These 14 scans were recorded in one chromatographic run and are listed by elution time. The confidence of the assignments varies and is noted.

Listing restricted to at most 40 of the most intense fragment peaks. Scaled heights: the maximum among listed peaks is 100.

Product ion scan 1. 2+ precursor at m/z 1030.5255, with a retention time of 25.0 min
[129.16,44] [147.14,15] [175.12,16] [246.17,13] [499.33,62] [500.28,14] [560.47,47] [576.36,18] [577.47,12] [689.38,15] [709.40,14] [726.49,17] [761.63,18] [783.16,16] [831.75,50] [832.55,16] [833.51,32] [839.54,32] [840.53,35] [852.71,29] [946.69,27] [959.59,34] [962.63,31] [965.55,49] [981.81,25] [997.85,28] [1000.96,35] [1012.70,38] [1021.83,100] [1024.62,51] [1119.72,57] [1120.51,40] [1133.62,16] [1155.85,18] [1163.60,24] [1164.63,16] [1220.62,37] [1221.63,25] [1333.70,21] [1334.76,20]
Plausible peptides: {"KQNNQLLSDNSQLSNEVK with an M+1 precursor": "99%"}
Ions assigned:
[129.16,44](y1-H2O+) [147.14,15](y1+) [175.12,16](?) [246.17,13](y2+) [499.33,62](?) [500.28,14](?) [560.47,47](?) [576.36,18](y5+) [577.47,12](?) [689.38,15](y6+) [709.40,14](b6-NH3+) [726.49,17](b6+) [761.63,18](?) [783.16,16](?) [831.75,50](?) [832.55,16](?) [833.51,32](?) [839.54,32](b7+) [840.53,35](?) [852.71,29](?) [946.69,27](?) [959.59,34](?) [962.63,31](?) [965.55,49](?) [981.81,25](?) [997.85,28](?) [1000.96,35](?) [1012.70,38](?) [1021.83,100](?) [1024.62,51](?) [1119.72,57](?) [1120.51,40](?) [1133.62,16](y10+) [1155.85,18](b10+) [1163.60,24](?) [1164.63,16](?) [1220.62,37](y11+) [1221.63,25](y11+ 13C) [1333.70,21](y12+) [1334.76,20](y12+ 13C)

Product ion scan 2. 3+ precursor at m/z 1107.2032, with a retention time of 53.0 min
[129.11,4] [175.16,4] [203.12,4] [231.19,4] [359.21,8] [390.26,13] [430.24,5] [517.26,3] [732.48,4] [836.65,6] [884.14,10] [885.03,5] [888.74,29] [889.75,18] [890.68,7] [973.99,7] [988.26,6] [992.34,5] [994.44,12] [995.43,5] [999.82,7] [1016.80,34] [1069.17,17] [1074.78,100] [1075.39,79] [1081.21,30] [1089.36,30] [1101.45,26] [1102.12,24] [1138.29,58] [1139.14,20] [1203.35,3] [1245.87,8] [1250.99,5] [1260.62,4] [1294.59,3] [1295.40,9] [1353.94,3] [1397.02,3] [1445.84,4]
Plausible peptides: {"MVQASSQSLLPPAQDRPRS[Phospho]PVPSAFSDQSR": "75%", "MVQASSQSLLPPAQDRPRSPVPSAFS[Phospho]DQSR": "5%"}
These differ only in where the modification sits.
Ions assigned for the first candidate:
[129.11,4](?) [175.16,4](y1+) [203.12,4](a2+) [231.19,4](b2+) [359.21,8](b3+) [390.26,13](y3+) [430.24,5](b4+) [517.26,3](b5+) [732.48,4](b7+) [836.65,6](?) [884.14,10](y15++) [885.03,5](?) [888.74,29](?) [889.75,18](?) [890.68,7](?) [973.99,7](?) [988.26,6](?) [992.34,5](y18-H3PO4++) [994.44,12](y9+) [995.43,5](y9+ 13C) [999.82,7](?) [1016.80,34](b19-H3PO4++ or b29-H3PO4+++) [1069.17,17](?) [1074.78,100](precursor-H3PO4+++) [1075.39,79](?) [1081.21,30](?) [1089.36,30](y19++ or y20-H3PO4++) [1101.45,26](precursor-H2O+++) [1102.12,24](?) [1138.29,58](y20++) [1139.14,20](?) [1203.35,3](b22-H2O++) [1245.87,8](y23-H3PO4++) [1250.99,5](y22++) [1260.62,4](?) [1294.59,3](y23++) [1295.40,9](?) [1353.94,3](?) [1397.02,3](y26-H3PO4++) [1445.84,4](y26++)

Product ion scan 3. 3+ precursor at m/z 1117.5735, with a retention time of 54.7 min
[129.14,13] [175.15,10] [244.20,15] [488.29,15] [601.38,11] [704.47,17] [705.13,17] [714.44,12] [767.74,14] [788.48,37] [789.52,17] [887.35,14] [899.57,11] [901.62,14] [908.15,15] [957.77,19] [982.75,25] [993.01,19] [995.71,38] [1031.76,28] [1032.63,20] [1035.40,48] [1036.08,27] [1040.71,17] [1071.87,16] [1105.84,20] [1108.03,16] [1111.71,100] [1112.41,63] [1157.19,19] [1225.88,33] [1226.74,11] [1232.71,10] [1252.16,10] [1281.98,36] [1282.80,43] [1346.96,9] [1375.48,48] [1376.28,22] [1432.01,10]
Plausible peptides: {"MDKLLGELHNLRDQ[Deamidated]HLNNSSFVPSTSLQR": "30%", "MDKLLGELHN[Deamidated]LRDQHLNNSSFVPSTSLQR": "25%", "MDKLLGELHNLRDQHLNNSSFVPSTSLQR with an M+1 precursor": "15%"}
Ions assigned for the first candidate:
[129.14,13](?) [175.15,10](y1+) [244.20,15](?) [488.29,15](b4+) [601.38,11](b5+) [704.47,17](?) [705.13,17](?) [714.44,12](?) [767.74,14](?) [788.48,37](y7+) [789.52,17](y7+ 13C) [887.35,14](y8+) [899.57,11](y16-H2O++) [901.62,14](b15++) [908.15,15](?) [957.77,19](b16++ or y17-NH3++) [982.75,25](?) [993.01,19](y26+++) [995.71,38](?) [1031.76,28](?) [1032.63,20](?) [1035.40,48](?) [1036.08,27](?) [1040.71,17](?) [1071.87,16](b18++) [1105.84,20](?) [1108.03,16](?) [1111.71,100](precursor-H2O+++) [1112.41,63](?) [1157.19,19](?) [1225.88,33](y21++) [1226.74,11](?) [1232.71,10](b21++) [1252.16,10](?) [1281.98,36](b22++) [1282.80,43](y22++) [1346.96,9](y23++) [1375.48,48](y24++) [1376.28,22](?) [1432.01,10](y25++)

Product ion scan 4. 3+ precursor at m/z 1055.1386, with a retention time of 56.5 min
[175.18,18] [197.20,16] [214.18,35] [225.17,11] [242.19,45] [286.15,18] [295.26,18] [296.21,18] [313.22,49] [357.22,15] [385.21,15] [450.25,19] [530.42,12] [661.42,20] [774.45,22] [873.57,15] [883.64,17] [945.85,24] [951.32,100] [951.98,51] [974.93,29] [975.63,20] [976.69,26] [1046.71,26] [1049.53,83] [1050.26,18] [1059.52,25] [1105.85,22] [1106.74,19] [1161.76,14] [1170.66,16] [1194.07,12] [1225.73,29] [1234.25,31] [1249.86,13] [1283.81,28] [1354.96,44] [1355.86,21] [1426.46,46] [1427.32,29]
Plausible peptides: {"QLAPGMVQQM[Oxidation]QSVCSDCNGE[Dehydrated]GEVINEKDR": "10%", "QLAPGM[Oxidation]VQQMQSVCSDCNGE[Dehydrated]GEVINEKDR": "10%", "QLAPGMVQQM[Oxidation]QSVCSD[Dehydrated]CNGEGEVINEKDR": "5%"}
These differ only in where the modification sits.
Ions assigned for the first candidate:
[175.18,18](y1+) [197.20,16](?) [214.18,35](a2+) [225.17,11](b2-NH3+) [242.19,45](b2+) [286.15,18](?) [295.26,18](b3-H2O+) [296.21,18](b3-NH3+) [313.22,49](b3+) [357.22,15](?) [385.21,15](?) [450.25,19](b5-NH3+) [530.42,12](y9++) [661.42,20](y5+) [774.45,22](y6+) [873.57,15](y7+) [883.64,17](?) [945.85,24](?) [951.32,100](y26+++) [951.98,51](?) [974.93,29](y27+++) [975.63,20](?) [976.69,26](?) [1046.71,26](?) [1049.53,83](precursor-H2O+++) [1050.26,18](?) [1059.52,25](y9+) [1105.85,22](y20++) [1106.74,19](?) [1161.76,14](?) [1170.66,16](y10+) [1194.07,12](?) [1225.73,29](?) [1234.25,31](y22++) [1249.86,13](?) [1283.81,28](y23++) [1354.96,44](?) [1355.86,21](?) [1426.46,46](y26++) [1427.32,29](?)

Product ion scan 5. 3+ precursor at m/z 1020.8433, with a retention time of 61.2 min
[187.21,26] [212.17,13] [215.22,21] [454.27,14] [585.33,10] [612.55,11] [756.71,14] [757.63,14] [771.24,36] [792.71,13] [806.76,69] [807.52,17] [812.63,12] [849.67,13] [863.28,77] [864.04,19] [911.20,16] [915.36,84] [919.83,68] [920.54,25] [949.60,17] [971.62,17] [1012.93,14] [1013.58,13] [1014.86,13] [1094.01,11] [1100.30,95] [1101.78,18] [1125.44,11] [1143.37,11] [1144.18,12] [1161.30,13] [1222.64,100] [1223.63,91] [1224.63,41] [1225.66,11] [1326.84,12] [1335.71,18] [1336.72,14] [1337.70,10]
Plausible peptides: {"TLASQDDKPLN[Deamidated]YGHALLPGEGAAMAEYVK": "45%", "TLASQDDKPLNYGHALLPGEGAAMAEYVK with an M+1 precursor": "15%", "TLASQ[Deamidated]DDKPLNYGHALLPGEGAAMAEYVK": "15%"}
Ions assigned for the first candidate:
[187.21,26](a2+ or b4++) [212.17,13](?) [215.22,21](b2+) [454.27,14](?) [585.33,10](?) [612.55,11](?) [756.71,14](?) [757.63,14](?) [771.24,36](b14++) [792.71,13](?) [806.76,69](b15++) [807.52,17](?) [812.63,12](?) [849.67,13](?) [863.28,77](b16++) [864.04,19](?) [911.20,16](b17-H2O++) [915.36,84](?) [919.83,68](b17++) [920.54,25](?) [949.60,17](y27+++) [971.62,17](?) [1012.93,14](?) [1013.58,13](?) [1014.86,13](precursor-H2O+++) [1094.01,11](?) [1100.30,95](?) [1101.78,18](y21++) [1125.44,11](y11+) [1143.37,11](?) [1144.18,12](?) [1161.30,13](b23++) [1222.64,100](y12+) [1223.63,91](y12+ 13C) [1224.63,41](?) [1225.66,11](?) [1326.84,12](b26++) [1335.71,18](y13+) [1336.72,14](y13+ 13C) [1337.70,10](?)

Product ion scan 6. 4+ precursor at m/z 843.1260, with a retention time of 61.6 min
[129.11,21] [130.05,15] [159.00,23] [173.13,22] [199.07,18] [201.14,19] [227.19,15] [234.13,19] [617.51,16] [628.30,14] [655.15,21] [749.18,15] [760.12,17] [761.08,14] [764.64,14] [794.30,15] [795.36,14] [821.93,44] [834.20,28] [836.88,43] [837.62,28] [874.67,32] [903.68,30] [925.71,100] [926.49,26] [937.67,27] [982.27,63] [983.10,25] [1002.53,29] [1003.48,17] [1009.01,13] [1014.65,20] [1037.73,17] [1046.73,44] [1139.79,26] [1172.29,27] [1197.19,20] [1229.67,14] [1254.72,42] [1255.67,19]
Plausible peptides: {"LSEN[Deamidated]NCSLDDWEIGAGHLSSSAFNSEKNESK": "30%", "LSENN[Deamidated]CSLDDWEIGAGHLSSSAFNSEKNESK": "30%", "LSENNCSLDDWEIGAGHLSSSAFNSEKN[Deamidated]ESK": "15%", "LSENNCSLDDWEIGAGHLSSSAFN[Deamidated]SEKNESK": "5%"}
These differ only in where the modification sits.
Ions assigned for the first candidate:
[129.11,21](y1-H2O+) [130.05,15](?) [159.00,23](imm W) [173.13,22](a2+) [199.07,18](?) [201.14,19](b2+) [227.19,15](?) [234.13,19](y2+) [617.51,16](y18+++) [628.30,14](?) [655.15,21](y19+++) [749.18,15](b7+) [760.12,17](y21+++) [761.08,14](?) [764.64,14](y14++) [794.30,15](?) [795.36,14](?) [821.93,44](?) [834.20,28](?) [836.88,43](y23+++) [837.62,28](?) [874.67,32](y24+++) [903.68,30](y25+++) [925.71,100](y18++) [926.49,26](?) [937.67,27](?) [982.27,63](y19++) [983.10,25](?) [1002.53,29](?) [1003.48,17](?) [1009.01,13](?) [1014.65,20](?) [1037.73,17](y20-H2O++) [1046.73,44](y20++) [1139.79,26](y21++) [1172.29,27](?) [1197.19,20](y22++) [1229.67,14](?) [1254.72,42](y23++) [1255.67,19](?)

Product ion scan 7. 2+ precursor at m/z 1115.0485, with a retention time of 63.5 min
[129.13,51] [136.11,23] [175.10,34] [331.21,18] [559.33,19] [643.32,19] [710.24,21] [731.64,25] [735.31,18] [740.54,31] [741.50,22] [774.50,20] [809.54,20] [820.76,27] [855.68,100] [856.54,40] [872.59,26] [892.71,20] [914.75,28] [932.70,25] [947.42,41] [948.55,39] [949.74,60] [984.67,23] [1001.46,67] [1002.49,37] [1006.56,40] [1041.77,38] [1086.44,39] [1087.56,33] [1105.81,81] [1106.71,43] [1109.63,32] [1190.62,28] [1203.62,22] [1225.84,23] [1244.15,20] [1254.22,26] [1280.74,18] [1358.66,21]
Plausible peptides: not identified

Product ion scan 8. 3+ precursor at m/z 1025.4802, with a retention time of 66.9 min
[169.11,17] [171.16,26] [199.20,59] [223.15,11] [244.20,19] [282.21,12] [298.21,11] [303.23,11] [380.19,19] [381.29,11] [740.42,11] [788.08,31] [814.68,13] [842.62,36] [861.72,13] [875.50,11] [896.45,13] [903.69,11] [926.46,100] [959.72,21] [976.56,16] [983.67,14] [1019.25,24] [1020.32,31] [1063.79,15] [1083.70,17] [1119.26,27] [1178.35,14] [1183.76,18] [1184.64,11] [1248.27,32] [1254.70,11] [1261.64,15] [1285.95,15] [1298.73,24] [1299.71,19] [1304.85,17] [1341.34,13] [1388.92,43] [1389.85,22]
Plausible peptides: none found

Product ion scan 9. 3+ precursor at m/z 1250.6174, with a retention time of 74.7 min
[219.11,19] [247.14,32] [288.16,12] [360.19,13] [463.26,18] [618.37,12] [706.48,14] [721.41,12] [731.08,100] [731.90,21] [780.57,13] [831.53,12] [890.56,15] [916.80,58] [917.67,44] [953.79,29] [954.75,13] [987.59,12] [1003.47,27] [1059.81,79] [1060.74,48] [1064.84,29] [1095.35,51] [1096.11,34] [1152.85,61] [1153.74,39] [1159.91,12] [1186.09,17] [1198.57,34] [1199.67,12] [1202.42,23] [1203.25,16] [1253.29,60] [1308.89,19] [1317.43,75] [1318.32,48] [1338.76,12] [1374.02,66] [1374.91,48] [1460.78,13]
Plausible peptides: no reliable match

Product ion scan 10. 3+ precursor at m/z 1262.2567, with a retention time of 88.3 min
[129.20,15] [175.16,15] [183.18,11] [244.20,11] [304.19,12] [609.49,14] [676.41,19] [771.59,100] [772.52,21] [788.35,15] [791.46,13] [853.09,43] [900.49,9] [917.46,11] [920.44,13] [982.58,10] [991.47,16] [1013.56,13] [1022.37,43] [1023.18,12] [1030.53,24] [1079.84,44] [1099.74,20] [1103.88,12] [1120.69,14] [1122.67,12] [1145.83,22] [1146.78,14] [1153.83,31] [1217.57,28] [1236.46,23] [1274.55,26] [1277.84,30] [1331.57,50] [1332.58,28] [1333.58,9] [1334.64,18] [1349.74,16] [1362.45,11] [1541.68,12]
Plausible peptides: {"SSEEQNLESLITFKEESQYPLGGPEAEDQMLER with an M+1 precursor": "65%", "SSEEQNLESLITFKEESQ[Deamidated]YPLGGPEAEDQMLER": "20%"}
The 1 Da shift has two readings: isotope or deamidation.
Ions assigned for the first candidate:
[129.20,15](?) [175.16,15](y1+) [183.18,11](?) [244.20,11](?) [304.19,12](y2+) [609.49,14](y10++) [676.41,19](y5+) [771.59,100](y14++) [772.52,21](?) [788.35,15](b7+) [791.46,13](y6+) [853.09,43](y15++) [900.49,9](?) [917.46,11](?) [920.44,13](y7+) [982.58,10](?) [991.47,16](y8+) [1013.56,13](?) [1022.37,43](?) [1023.18,12](?) [1030.53,24](?) [1079.84,44](?) [1099.74,20](?) [1103.88,12](?) [1120.69,14](y9+) [1122.67,12](?) [1145.83,22](?) [1146.78,14](?) [1153.83,31](y20++) [1217.57,28](y10+) [1236.46,23](?) [1274.55,26](y11+) [1277.84,30](y22++) [1331.57,50](y12+) [1332.58,28](?) [1333.58,9](?) [1334.64,18](?) [1349.74,16](?) [1362.45,11](?) [1541.68,12](y14+)

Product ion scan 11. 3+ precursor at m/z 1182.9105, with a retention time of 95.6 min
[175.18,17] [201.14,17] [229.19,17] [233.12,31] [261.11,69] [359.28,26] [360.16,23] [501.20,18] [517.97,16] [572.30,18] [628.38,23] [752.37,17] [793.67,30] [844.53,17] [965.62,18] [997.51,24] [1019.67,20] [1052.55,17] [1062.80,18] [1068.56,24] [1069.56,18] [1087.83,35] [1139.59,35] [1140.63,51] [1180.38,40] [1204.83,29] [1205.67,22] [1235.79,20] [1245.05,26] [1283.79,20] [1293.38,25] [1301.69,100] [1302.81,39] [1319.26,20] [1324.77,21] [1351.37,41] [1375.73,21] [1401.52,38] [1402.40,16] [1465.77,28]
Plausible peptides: {"FLVEQGATVNQADN[Deamidated]EGWTPLHVAASCGYLDIAR": "55%", "FLVEQGATVNQ[Deamidated]ADNEGWTPLHVAASCGYLDIAR": "10%", "FLVEQGATVN[Deamidated]QADNEGWTPLHVAASCGYLDIAR": "10%"}
These differ only in where the modification sits.
Ions assigned for the first candidate:
[175.18,17](y1+) [201.14,17](?) [229.19,17](y2-NH3+) [233.12,31](a2+) [261.11,69](b2+) [359.28,26](y3+) [360.16,23](?) [501.20,18](?) [517.97,16](?) [572.30,18](?) [628.38,23](?) [752.37,17](?) [793.67,30](y15++) [844.53,17](?) [965.62,18](y18++) [997.51,24](y9+) [1019.67,20](?) [1052.55,17](?) [1062.80,18](?) [1068.56,24](y10+) [1069.56,18](y10+ 13C) [1087.83,35](y20++) [1139.59,35](y11+) [1140.63,51](?) [1180.38,40](y22++) [1204.83,29](b22++) [1205.67,22](?) [1235.79,20](y23-H2O++) [1245.05,26](y23++) [1283.79,20](?) [1293.38,25](?) [1301.69,100](y24++) [1302.81,39](?) [1319.26,20](b25++) [1324.77,21](?) [1351.37,41](y25++) [1375.73,21](y13+) [1401.52,38](y26++) [1402.40,16](?) [1465.77,28](y28++)

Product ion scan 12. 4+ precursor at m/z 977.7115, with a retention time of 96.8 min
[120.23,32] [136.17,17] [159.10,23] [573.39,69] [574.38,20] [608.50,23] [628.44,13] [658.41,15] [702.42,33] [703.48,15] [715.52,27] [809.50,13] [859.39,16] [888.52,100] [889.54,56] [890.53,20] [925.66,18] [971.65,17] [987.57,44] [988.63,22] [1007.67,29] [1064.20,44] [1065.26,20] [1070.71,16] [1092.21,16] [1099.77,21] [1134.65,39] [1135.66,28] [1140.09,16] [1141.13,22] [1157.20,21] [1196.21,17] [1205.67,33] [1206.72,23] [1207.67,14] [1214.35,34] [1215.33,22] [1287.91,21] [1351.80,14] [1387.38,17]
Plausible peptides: {"ARHAQGGMWYGVDINNENIADNFQAFVWEPAMVR with an M+1 precursor": "75%"}
Ions assigned:
[120.23,32](imm F) [136.17,17](imm Y) [159.10,23](imm W) [573.39,69](y5+) [574.38,20](y5+ 13C) [608.50,23](b11++) [628.44,13](?) [658.41,15](?) [702.42,33](y6+) [703.48,15](y6+ 13C) [715.52,27](b13++) [809.50,13](b8+) [859.39,16](?) [888.52,100](y7+) [889.54,56](y7+ 13C) [890.53,20](?) [925.66,18](?) [971.65,17](?) [987.57,44](y8+) [988.63,22](y8+ 13C) [1007.67,29](b18++) [1064.20,44](b19++) [1065.26,20](?) [1070.71,16](?) [1092.21,16](?) [1099.77,21](b20++) [1134.65,39](y9+) [1135.66,28](y9+ 13C) [1140.09,16](?) [1141.13,22](?) [1157.20,21](b21++) [1196.21,17](?) [1205.67,33](y10+) [1206.72,23](y10+ 13C) [1207.67,14](?) [1214.35,34](b22++) [1215.33,22](?) [1287.91,21](b23++) [1351.80,14](b24++) [1387.38,17](b25++)

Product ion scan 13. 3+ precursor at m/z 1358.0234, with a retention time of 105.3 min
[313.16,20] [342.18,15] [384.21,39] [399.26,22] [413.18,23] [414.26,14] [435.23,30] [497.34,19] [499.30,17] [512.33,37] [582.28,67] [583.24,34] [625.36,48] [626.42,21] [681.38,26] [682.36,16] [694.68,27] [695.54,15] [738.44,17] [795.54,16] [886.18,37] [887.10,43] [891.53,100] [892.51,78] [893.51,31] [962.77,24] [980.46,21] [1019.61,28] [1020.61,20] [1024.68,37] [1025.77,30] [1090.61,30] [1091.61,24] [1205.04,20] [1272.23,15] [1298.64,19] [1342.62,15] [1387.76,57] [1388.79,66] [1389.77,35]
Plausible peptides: {"IDLAVLLGKTPSSMENDSSNLDPSQAPSLAQPLVFSNSK with an M+1 precursor": "75%", "IDLAVLLGKTPSSMENDSSNLDPSQAPSLAQ[Deamidated]PLVFSNSK": "5%", "IDLAVLLGKTPSSMEN[Deamidated]DSSNLDPSQAPSLAQPLVFSNSK": "5%"}
Ions assigned for the first candidate:
[313.16,20](?) [342.18,15](b3+) [384.21,39](?) [399.26,22](?) [413.18,23](b4+) [414.26,14](?) [435.23,30](y4+) [497.34,19](?) [499.30,17](?) [512.33,37](b5+) [582.28,67](y5+) [583.24,34](y5+ 13C) [625.36,48](b6+) [626.42,21](b6+ 13C) [681.38,26](y6+) [682.36,16](?) [694.68,27](y13++) [695.54,15](?) [738.44,17](b7+) [795.54,16](b8+) [886.18,37](y17++) [887.10,43](?) [891.53,100](y8+) [892.51,78](?) [893.51,31](?) [962.77,24](?) [980.46,21](b19++) [1019.61,28](y9+) [1020.61,20](y9+ 13C) [1024.68,37](b10+) [1025.77,30](b10+ 13C) [1090.61,30](y10+) [1091.61,24](y10+ 13C) [1205.04,20](?) [1272.23,15](?) [1298.64,19](?) [1342.62,15](b26++) [1387.76,57](y13+) [1388.79,66](y26++) [1389.77,35](?)

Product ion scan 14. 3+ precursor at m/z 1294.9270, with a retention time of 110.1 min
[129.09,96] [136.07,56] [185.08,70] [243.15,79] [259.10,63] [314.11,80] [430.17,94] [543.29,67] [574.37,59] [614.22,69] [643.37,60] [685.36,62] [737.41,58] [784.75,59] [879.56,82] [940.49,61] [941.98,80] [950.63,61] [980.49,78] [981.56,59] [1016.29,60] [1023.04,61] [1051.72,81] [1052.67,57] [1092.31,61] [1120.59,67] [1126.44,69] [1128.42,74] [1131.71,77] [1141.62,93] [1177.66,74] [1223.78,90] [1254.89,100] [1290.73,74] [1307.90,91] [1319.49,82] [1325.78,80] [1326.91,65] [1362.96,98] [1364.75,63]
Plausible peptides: {"AGNALGGVDNEEEEELGDEAMM[Oxidation]ALDQNLASLFKEQK with an M+1 precursor": "35%", "AGNALGGVDNEEEEELGDEAM[Oxidation]MALDQNLASLFKEQK with an M+1 precursor": "20%"}
These differ only in where the modification sits.
Ions assigned for the first candidate:
[129.09,96](b2+) [136.07,56](?) [185.08,70](?) [243.15,79](b3+) [259.10,63](?) [314.11,80](b4+) [430.17,94](?) [543.29,67](?) [574.37,59](?) [614.22,69](?) [643.37,60](?) [685.36,62](?) [737.41,58](b9-H2O+) [784.75,59](?) [879.56,82](y7+) [940.49,61](?) [941.98,80](y16++) [950.63,61](y8+) [980.49,78](b11-H2O+) [981.56,59](b11-H2O+ 13C) [1016.29,60](?) [1023.04,61](?) [1051.72,81](?) [1052.67,57](?) [1092.31,61](?) [1120.59,67](?) [1126.44,69](?) [1128.42,74](y20++) [1131.71,77](?) [1141.62,93](?) [1177.66,74](y10+) [1223.78,90](?) [1254.89,100](?) [1290.73,74](?) [1307.90,91](?) [1319.49,82](?) [1325.78,80](?) [1326.91,65](?) [1362.96,98](?) [1364.75,63](?)

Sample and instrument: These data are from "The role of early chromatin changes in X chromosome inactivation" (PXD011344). Derived from Mus musculus. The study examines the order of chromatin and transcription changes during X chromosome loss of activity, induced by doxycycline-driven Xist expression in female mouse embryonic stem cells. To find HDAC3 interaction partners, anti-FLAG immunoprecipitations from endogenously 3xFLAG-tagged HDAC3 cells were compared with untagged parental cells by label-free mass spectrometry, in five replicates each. The sample: strain: TX1072 female embryonic stem cell line or derived clone; material: embryonic stem cell nuclear extract; extract: anti-FLAG immunoprecipitation, on-bead digest. The enzyme used for digestion was trypsin. These are HCD spectra acquired on Orbitrap Fusion. Fragment tolerance: 0.5 m/z.